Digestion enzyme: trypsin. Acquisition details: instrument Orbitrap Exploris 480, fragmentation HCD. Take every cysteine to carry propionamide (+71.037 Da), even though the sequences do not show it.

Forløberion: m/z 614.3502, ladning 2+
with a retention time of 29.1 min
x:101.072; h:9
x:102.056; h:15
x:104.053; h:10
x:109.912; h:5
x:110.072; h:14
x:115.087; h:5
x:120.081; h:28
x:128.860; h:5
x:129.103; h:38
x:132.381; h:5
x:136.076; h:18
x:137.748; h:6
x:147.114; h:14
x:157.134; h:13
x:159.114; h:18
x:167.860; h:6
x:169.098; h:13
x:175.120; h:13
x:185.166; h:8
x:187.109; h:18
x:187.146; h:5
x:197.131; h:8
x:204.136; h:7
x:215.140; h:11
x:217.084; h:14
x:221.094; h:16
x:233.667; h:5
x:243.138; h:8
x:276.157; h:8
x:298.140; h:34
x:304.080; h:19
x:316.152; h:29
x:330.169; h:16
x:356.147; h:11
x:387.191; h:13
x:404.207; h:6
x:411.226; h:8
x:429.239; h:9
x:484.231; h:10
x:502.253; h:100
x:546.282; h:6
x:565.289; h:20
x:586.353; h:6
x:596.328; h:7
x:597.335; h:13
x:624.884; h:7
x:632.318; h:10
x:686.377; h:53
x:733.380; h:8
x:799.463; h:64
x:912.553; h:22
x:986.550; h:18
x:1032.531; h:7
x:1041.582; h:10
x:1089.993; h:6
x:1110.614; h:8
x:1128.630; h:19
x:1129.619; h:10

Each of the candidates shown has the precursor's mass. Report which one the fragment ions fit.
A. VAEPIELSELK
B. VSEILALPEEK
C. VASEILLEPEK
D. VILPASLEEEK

B - VSEILALPEEK.

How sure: firm
Marked peaks: 102.056 Imm-E, 129.103 y1-H2O, 147.114 y1, 159.114 a2, 169.098 b2-H2O, 187.109 b2, 217.084 internal SE, 276.157 y2, 298.140 b3-H2O, 316.152 b3, 330.169 internal SEI, 356.147 internal PEE, 387.191 y3-H2O, 411.226 b4-H2O, 429.239 b4, 502.253 y4, 597.335 y5-H2O, 686.377 y6, 799.463 y7, 912.553 y8, 1041.582 y9, 1110.614 y10-H2O, 1128.630 y10